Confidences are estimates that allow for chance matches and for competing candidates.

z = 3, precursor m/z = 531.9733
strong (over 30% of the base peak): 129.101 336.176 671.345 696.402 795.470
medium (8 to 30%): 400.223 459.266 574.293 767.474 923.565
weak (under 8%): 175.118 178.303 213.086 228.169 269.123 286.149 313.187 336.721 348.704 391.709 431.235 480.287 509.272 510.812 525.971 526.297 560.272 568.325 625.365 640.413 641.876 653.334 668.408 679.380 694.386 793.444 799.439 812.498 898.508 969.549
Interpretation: (+26)-ERTLVAVKPDGVQR (55%)
Precursor neutral mass: 1592.898 Da
Peak identities: 671.345 [y6], 795.470 [b7], 336.176 [y6^2+], 696.402 [b6], 459.266 [y4], 767.474 [a7], 923.565 [b8], 574.293 [y5], 400.223 [y7^2+], 799.439 [y7], 625.365 [b5], 526.297 [b4], 568.325 [b10^2+], 228.169 [internal VK], 653.334 [y6-H2O], 175.118 [y1], 348.704 [b6^2+], 668.408 [a6], 480.287 [y13^3+], 391.709 [y7-NH3^2+], 213.086 [internal PD], 510.812 [b9^2+], 679.380 [b6-NH3], 641.876 [y12^2+], 509.272 [b4-NH3], 525.971 [precursor-H2O^3+], 313.187 [b5^2+], 286.149 [y2-NH3], 969.549 [y9], 898.508 [y8]

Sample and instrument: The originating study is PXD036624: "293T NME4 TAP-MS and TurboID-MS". The sample derives from Homo sapiens. HEK293T cells stably expressing NME4 fused to an SFB triple tag or to TurboID were used. Interacting proteins were identified by tandem affinity purification-MS or by proximity biotinylation-MS, with two runs each. Conditions of this sample: strain: HEK293T; material: cells; treatment: bait: NME4. Enzyme: trypsin. The peptide ions were fragmented by HCD; the mass spectrometer was Q Exactive HF.